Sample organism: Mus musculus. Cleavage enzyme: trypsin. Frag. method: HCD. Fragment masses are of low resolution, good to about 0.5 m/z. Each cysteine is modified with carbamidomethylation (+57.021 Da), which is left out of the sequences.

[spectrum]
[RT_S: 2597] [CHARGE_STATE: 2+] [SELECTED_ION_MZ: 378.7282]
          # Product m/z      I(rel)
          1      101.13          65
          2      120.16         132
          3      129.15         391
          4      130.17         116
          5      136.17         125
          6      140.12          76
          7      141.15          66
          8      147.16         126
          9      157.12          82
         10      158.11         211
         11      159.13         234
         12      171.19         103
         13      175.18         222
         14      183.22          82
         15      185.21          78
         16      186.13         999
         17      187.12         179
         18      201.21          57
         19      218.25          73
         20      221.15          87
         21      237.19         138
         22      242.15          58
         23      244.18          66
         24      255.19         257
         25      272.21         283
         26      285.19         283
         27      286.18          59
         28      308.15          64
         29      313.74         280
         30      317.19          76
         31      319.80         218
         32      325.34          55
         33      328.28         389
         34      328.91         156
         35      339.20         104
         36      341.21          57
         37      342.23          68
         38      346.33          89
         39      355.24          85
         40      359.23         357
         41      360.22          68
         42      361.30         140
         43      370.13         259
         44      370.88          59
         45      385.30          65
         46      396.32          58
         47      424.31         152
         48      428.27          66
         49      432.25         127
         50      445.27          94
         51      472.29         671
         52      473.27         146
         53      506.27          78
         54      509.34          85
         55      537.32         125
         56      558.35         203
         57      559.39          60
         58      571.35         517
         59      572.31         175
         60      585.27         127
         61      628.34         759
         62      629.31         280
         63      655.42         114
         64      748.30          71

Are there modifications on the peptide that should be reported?
No, none.

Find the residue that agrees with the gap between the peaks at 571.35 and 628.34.
The gap equals 56.99 and corresponds to glycine (G), which has a residue mass of 57.02.

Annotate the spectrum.
175.18 [y1 +R]; 272.21 [y2 +P]; 571.35 [y5 +KNG]; 628.34 [y6 +G]; 186.13 [b2 +KG]; 428.27 [b4 +KN]; 157.12 [y1-H2O]; 255.19 [y2-NH3]; 101.13 [a1]; 158.11 [a2 or y1-NH3]; 572.31 [y5 iso1]; 629.31 [y6 iso1]

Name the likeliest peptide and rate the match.
KGKNGPR
Probability: 99%

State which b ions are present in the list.
b2 and b4.

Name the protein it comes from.
RIKEN cDNA 5430401F13 gene (5430401F13Rik, E9Q328), residues 77 to 83 (not unique: other genes encoding it, 1).

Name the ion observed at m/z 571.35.
m/z 571.35: y5, the last 5 residues (KNGPR), charge 1+.